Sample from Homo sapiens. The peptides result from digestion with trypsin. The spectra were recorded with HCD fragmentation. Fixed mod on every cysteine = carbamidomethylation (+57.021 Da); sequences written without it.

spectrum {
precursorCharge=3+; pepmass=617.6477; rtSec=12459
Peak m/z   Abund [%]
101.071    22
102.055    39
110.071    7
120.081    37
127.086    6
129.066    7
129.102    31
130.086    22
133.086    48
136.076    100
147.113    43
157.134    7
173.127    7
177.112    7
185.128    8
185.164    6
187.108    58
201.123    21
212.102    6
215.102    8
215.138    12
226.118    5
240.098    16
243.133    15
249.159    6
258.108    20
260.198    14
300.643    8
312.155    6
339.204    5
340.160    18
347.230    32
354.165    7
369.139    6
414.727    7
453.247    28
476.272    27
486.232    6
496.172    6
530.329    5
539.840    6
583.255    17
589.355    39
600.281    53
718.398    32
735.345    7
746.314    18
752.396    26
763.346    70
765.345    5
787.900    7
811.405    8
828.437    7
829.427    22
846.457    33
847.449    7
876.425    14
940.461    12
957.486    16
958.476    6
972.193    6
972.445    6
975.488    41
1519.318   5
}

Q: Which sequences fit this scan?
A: NPQIM(ox)YLEQELESLK
Probability: 99%
Other possibilities: none in contention

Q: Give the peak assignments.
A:
imm(Q) 101.071
imm(E) 102.055
y_1-H2O 129.102
y_1-NH3 130.086
imm(Y) 136.076
y_1 147.113
int(SL-CO) 173.127
int(SL) 201.123
b_2 212.102
int(LE-CO) 215.138
int(PQ) 226.118
int(EQ-H2O) 240.098
int(LE) 243.133
int(EQ) 258.108
y_2 260.198
int(PQI) 339.204
b_3 340.160
y_3 347.230
y_7-H2O²⁺ 414.727
b_4 453.247
y_4 476.272
b_5-NH3 583.255
y_5 589.355
b_5 600.281
y_6 718.398
a_6 735.345
b_6-NH3 746.314
b_6 763.346
y_13-H2O²⁺ 811.405
y_7-H2O 828.437
y_7-NH3 829.427
y_7 846.457
b_7 876.425
y_8-H2O 957.486
y_8-NH3 958.476
y_8 975.488

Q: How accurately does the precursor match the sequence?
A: m/z calculated: 617.6450. Resulting error: +4.4 ppm.

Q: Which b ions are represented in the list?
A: b2, b3, b4, b5, b6 and b7.

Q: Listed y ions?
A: y1, y2, y3, y4, y5, y6, y7 and y8.